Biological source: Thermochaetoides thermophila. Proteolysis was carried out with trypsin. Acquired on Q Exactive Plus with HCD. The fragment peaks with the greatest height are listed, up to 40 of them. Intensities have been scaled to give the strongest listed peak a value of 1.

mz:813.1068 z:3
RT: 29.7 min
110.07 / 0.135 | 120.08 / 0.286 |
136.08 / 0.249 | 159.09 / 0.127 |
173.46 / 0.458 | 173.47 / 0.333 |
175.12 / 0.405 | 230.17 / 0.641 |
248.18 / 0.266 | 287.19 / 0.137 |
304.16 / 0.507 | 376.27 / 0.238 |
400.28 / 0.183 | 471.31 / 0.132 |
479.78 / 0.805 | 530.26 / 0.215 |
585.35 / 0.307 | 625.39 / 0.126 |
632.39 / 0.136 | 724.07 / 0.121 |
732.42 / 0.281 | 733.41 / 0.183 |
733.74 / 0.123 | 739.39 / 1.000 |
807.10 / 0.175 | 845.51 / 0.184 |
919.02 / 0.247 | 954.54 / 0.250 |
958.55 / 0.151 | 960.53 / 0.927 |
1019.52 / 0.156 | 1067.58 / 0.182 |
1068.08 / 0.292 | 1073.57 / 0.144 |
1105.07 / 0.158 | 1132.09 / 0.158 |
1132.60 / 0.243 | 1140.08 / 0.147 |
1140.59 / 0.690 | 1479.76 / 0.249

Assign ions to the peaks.
175.12 y1 +R; 304.16 y2 +E; 530.26 y4 +PE; 958.55 y6 +K[TMT6plex]A; 479.78 y6^2; 1073.57 y7 +D; 739.39 y11^2; 1019.52 y16^2; 287.19 b1 +[TMT6plex]-G; 400.28 b2 +L; 471.31 b3 +A; 585.35 b4 +N; 732.42 b5 +F; 845.51 b6 +L; 960.53 b7 +D; 1479.76 b12; 919.02 b13^2 +K[TMT6plex]; 954.54 b14^2 +A; 1067.58 b16^2 +PE; 807.10 parent-H2O^3; 120.08 imm(F); 136.08 imm(Y); 230.17 intact tag; 1068.08 b16^2 iso1

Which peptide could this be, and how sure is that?
[TMT6plex]-GLANFLDYGAIDK[TMT6plex]APEER
Probability: 0.99
Competing matches: none found